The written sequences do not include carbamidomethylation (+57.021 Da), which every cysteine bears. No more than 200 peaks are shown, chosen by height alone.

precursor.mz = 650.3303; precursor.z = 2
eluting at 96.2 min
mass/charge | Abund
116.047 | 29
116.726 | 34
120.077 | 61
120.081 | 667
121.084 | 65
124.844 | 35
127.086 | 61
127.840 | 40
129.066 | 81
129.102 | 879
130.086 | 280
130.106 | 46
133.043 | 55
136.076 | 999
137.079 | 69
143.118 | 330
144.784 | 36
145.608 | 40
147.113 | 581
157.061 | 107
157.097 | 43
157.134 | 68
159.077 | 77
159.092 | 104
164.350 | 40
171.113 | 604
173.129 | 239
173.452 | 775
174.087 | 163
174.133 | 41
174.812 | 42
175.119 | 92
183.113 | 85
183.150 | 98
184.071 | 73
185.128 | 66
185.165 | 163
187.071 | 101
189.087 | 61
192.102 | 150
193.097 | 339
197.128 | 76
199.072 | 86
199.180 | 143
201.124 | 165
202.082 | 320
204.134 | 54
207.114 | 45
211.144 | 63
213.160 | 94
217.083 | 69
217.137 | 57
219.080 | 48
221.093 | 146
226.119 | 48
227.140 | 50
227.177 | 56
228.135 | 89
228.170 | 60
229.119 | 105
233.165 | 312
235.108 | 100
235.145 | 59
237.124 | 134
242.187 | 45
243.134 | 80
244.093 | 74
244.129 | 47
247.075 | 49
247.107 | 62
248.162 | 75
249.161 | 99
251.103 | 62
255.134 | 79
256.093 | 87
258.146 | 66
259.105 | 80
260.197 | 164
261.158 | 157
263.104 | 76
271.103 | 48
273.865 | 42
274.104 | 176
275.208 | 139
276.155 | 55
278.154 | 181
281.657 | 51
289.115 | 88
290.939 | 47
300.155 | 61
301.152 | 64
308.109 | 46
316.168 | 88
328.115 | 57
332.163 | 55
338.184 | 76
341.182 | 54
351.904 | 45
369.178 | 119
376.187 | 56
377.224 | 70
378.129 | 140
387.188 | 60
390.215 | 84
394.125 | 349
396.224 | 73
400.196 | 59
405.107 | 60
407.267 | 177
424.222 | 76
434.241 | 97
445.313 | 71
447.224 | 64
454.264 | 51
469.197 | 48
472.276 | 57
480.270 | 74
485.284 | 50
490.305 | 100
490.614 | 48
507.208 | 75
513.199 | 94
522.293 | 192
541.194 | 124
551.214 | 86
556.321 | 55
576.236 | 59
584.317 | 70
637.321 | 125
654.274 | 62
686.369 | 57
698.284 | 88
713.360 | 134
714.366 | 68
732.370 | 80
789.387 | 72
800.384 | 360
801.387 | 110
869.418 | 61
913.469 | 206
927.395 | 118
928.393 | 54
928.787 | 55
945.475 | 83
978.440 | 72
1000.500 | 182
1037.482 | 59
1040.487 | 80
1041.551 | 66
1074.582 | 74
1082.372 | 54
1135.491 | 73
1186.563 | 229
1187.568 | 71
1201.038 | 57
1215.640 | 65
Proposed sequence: IGESIYDDFIK
Reliability: almost certain, 99%
Elemental formula: C60H90N12O20 | Theoretical neutral mass: 1298.6394 Da | Precursor mass error: +5.1 ppm | Intensity explained: 41% | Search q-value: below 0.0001 | Protein match: DUF4299 domain-containing protein (HMPREF0397_1356, D5RDS1) | Species: Fusobacterium nucleatum | Neutral mass: 1298.646 Da
Interpreted peaks: 147.113: y1, 260.197: y2, 407.267: y3, 522.293: y4, 637.321: y5, 800.384: y6, 913.469: y7, 1000.500: y8, 1186.563: y10, 171.113: b2, 300.155: b3, 387.188: b4, 129.102: y1-H2O, 130.086: y1-NH3, 242.187: y2-H2O, 369.178: b4-H2O, 143.118: a2, 256.093: internal GES-H2O, 274.104: internal GES, 376.187: internal DFI, 378.129: internal DDF, 394.125: internal YDD, 507.208: internal IYDD, 541.194: internal YDDF, 120.081: imm F, 136.076: imm Y, 121.084: imm F 13C, 130.106: y1-H2O 13C, 137.079: imm Y 13C, 801.387: y6 13C, 1187.568: y10 13C
Looks chimeric with: ERNLAEFCDIFCEDK, 3+, precursor 649.28. Ions: 400.196: b3, 551.214: y4, 584.317: b5, 698.284: y5, 713.360: b6, 1135.491: b9

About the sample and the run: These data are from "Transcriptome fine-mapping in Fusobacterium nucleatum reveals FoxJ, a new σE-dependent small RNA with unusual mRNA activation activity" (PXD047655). Species sampled: Fusobacterium nucleatum subsp. nucleatum ATCC 23726. Digest: trypsin. MS2 spectra: HCD, acquired on Orbitrap Fusion.